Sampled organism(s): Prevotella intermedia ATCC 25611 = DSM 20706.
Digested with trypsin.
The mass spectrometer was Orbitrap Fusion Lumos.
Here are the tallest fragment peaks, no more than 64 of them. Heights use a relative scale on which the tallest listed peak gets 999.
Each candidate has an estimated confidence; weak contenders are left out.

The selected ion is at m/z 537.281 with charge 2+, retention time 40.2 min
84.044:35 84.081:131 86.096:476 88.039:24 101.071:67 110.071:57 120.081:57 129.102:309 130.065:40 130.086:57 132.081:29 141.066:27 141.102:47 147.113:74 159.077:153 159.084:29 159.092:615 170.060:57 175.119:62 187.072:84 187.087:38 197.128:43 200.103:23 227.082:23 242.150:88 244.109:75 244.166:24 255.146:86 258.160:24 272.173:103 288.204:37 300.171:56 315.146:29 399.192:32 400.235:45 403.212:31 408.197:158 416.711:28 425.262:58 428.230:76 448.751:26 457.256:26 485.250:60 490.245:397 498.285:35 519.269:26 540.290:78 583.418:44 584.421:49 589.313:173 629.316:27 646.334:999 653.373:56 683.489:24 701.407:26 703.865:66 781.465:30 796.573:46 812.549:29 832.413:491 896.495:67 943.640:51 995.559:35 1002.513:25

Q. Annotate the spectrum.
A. 86.096 imm(L/I) | 101.071 a2 | 159.092 imm(W) | 175.119 y1 | 242.150 b3 | 244.109 internal WG | 255.146 y2-NH3 | 272.173 y2 | 300.171 internal LW | 400.235 a4 | 403.212 y3 | 408.197 y7-NH3++ | 416.711 y7++ | 428.230 b4 | 457.256 a5 | 485.250 b5 | 490.245 y4 | 589.313 y5 | 646.334 y6 | 832.413 y7 | 1002.513 y9

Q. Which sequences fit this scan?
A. AGLWGVSMPR 0.99

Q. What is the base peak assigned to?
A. It is y6 at m/z 646.334: the last 6 residues (GVSMPR), charge 1+.

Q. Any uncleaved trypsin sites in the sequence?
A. It has none.

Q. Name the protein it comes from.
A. Acyl-CoA dehydrogenase (CUC04_00660, A0A2G9IE82), residues 101 to 110 (other genes whose proteins hold it: 12).